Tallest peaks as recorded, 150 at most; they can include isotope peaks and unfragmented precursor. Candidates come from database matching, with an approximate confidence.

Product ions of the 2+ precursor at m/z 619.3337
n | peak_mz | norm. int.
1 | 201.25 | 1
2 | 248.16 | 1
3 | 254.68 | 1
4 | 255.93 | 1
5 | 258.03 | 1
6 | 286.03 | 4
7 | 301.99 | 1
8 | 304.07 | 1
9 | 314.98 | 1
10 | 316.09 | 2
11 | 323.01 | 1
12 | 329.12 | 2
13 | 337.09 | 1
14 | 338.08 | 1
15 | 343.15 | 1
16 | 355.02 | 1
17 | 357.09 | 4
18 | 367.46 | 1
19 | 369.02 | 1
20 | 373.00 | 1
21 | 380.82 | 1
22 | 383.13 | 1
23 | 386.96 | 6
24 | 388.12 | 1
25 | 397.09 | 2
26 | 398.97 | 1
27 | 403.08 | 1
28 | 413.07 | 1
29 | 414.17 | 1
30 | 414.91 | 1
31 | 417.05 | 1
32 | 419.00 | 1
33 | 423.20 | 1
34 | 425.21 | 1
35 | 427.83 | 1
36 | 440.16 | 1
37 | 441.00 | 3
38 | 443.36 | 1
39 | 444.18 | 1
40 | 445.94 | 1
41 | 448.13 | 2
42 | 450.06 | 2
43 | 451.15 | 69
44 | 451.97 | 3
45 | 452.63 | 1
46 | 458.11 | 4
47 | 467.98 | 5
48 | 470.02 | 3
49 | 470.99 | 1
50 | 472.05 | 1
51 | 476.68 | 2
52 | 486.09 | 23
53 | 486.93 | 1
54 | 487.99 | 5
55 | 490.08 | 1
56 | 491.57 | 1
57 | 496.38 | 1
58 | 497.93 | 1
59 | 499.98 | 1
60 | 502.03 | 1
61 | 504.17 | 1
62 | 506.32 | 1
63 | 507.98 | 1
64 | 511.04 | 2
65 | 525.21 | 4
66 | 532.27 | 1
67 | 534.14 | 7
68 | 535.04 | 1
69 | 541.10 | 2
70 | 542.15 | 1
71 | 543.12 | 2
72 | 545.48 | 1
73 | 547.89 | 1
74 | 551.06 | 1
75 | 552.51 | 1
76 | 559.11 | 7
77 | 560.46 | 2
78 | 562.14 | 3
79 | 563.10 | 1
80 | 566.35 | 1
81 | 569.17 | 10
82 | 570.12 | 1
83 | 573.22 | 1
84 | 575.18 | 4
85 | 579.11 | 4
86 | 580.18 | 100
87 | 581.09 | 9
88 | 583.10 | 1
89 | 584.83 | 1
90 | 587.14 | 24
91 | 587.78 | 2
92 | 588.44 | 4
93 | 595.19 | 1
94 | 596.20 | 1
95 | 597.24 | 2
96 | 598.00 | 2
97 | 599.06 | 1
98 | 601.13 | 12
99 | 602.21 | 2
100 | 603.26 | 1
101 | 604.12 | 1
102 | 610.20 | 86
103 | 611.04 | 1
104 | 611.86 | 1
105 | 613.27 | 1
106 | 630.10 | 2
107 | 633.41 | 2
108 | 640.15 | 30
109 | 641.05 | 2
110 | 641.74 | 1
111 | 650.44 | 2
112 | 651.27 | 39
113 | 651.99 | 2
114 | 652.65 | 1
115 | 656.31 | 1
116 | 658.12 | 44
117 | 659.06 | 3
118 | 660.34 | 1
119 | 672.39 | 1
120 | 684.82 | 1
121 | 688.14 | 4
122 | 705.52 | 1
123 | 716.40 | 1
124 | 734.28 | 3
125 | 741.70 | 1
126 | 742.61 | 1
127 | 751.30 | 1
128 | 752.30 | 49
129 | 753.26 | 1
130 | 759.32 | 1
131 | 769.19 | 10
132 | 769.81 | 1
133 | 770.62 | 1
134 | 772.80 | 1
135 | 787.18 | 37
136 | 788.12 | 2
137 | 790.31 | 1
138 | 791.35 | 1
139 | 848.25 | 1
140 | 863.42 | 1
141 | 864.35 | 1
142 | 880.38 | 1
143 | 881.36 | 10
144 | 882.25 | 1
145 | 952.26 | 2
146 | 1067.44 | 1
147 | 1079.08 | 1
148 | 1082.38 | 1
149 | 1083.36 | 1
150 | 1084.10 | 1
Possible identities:
- AVDAETAEK[+304.2071] - 0.99
Modified residues: a TMTpro tag on K9
Calculated monoisotopic mass: 1236.6522 Da
Bond coverage: 7 of 8
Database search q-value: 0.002
Source protein: Immunoglobulin G-binding protein G (spg, P06654)
Residues: 316-324
Species: Streptococcus sp.
Measured neutral mass: 1236.653 Da
Order not fixed by the main ion series: A1-V2
Matched peaks:
b3	286.03
b4	357.09
y1	451.15
y1 iso1	451.97
a5	458.11
b5	486.09
b5 iso1	486.93
y7^2	534.14
a6	559.11
y2-18	562.14
y2-18 iso1	563.10
b6-18	569.17
b6-18 iso1	570.12
y2	580.18
y2 iso1	581.09
b6	587.14
p-18^2	610.20
b7-18	640.15
b7-18 iso1	641.05
y3	651.27
b7	658.12
b7 iso1	659.06
y4-18	734.28
y4	752.30
y4 iso1	753.26
b8-18	769.19
b8	787.18
b8 iso1	788.12
y5	881.36
y5 iso1	882.25
y6	952.26

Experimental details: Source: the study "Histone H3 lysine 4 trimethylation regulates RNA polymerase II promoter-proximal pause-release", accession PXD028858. Taxonomy: Mus musculus. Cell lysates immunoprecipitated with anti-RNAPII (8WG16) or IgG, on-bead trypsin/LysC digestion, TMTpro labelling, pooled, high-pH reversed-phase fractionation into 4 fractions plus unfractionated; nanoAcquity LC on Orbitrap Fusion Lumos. Sample details: strain: E14 embryonic stem cells, DPY30-mAID; material: cells; extract: immunoprecipitate; mixed conditions: vehicle (DMSO) 0 h and auxin 8 h; anti-RNA polymerase II and IgG control pull-downs. enzyme=trypsin. Acquired on Orbitrap Fusion Lumos with CID. MS2 resolution: low (0.5 m/z tolerance).